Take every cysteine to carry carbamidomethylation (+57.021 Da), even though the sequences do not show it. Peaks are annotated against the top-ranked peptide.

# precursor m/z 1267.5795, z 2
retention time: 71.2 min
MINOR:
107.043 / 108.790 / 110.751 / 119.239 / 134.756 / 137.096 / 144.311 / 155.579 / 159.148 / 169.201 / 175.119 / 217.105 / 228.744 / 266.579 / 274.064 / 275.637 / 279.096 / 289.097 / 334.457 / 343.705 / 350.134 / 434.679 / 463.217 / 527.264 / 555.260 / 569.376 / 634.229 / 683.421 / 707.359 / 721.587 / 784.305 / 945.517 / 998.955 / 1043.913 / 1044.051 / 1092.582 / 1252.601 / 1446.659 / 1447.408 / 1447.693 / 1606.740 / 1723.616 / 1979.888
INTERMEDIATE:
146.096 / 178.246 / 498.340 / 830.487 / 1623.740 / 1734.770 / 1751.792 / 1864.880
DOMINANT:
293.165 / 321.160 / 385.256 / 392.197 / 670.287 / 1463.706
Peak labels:
175.119 → y1 +R
385.256 → y3 +PI
498.340 → y4 +L
569.376 → y5 +A
683.421 → y6 +N
830.487 → y7 +F
945.517 → y8 +D
1092.582 → y9 +F
1463.706 → y12 +PNC
1623.740 → y13 +C
1751.792 → y14 +Q
1864.880 → y15 +L
321.160 → b2 +(+26)-FF
392.197 → b3 +A
555.260 → b4 +Y
670.287 → b5 +D
1734.770 → y14-17
146.096 → a1
293.165 → a2
527.264 → a4
279.096 → internal-YD
289.097 → internal-QC
350.134 → internal-AYD
463.217 → internal-AYDL
634.229 → internal-PNCFD
Possible identities:
* (+26)-FFAYDLQCPNCFDFNALPIR (85%)
Explained intensity: 79%; Cleavages seen: 15 of 19; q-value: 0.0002; Protein: Lipoprotein (CTM62_05550, A0A2D3L6R8); Residues: 122-141; Protein's organism: Prevotella intermedia

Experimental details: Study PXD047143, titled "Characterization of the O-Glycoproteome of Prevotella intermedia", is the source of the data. The sample material stems from Prevotella intermedia ATCC 25611 = DSM 20706. Conditions of this sample: strain: ATCC 25611. The peptides come from proteins digested with trypsin. Spectra from Orbitrap Fusion Lumos.